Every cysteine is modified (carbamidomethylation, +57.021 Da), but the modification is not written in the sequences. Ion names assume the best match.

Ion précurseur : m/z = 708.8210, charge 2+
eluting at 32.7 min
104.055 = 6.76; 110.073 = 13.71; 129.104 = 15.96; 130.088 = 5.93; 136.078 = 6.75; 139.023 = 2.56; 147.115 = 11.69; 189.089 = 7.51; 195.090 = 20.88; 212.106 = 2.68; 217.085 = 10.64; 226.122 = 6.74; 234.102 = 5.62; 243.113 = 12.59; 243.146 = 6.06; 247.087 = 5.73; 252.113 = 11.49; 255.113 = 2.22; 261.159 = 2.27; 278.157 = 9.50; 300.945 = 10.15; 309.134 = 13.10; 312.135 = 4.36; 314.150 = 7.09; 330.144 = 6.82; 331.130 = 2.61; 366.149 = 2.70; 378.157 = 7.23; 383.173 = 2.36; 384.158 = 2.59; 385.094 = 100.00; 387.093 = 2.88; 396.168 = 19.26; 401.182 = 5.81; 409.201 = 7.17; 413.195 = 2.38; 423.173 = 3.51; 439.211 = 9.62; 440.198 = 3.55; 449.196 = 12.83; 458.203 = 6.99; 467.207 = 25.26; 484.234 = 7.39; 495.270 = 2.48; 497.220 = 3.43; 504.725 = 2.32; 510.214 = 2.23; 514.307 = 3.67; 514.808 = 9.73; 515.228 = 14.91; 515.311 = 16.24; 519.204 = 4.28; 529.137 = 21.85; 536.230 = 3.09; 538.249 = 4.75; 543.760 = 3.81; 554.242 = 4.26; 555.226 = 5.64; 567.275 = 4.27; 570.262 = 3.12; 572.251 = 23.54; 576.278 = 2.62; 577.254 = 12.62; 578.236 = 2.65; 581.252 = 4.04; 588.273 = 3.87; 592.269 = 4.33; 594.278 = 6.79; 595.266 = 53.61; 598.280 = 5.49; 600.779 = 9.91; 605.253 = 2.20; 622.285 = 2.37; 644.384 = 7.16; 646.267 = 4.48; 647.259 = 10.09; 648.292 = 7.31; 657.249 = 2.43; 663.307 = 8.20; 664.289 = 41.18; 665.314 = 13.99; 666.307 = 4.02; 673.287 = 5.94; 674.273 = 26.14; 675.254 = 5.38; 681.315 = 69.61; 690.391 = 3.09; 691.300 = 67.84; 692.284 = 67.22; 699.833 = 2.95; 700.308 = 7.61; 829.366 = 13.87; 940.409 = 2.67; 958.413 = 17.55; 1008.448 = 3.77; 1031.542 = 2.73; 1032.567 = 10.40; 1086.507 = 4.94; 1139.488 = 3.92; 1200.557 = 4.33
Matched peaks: y1 +K (147.115), y2 +M (278.157), y3 +M (409.201), y4 +E (538.249), y5 +Q (666.307), y6 +Y (829.366), y7 +E (958.413), y8 +K (1086.507), y8 2+ (543.760), y9 +N (1200.557), y9 2+ (600.779), y10 2+ +E (665.314), b2 +SE (217.085), b3 +N (331.130), b5 +KE (588.273), b7 2+ +YQ (440.198), b8 +E (1008.448), b8 2+ (504.725), b9 +M (1139.488), y1-H2O (129.104), y1-NH3 (130.088), y5-H2O (648.292), y7-H2O (940.409), y9-NH3 2+ (592.269), b5-H2O (570.262), a2 (189.089), precursor-NH3 2+ (700.308), Imm-M (104.055), Imm-Y (136.078)
Peptide call: SENKEYQEMMK (probable, 90%)
Calculated mass: 1415.6061 Da
Explained intensity: 19%
Bond coverage: 10 of 10
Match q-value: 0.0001
From protein: Extracellular electron transfer flavoprotein PplA (pplA, A0AAW9K6Z1)
Organism: Carnobacterium maltaromaticum
Observed mass: 1415.627 Da
Stretches of unproven order: none

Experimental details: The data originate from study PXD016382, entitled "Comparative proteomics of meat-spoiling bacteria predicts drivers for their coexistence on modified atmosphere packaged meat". The peptides result from digestion with trypsin. The instrument in this experiment was Q Exactive HF-X; ions were fragmented by HCD.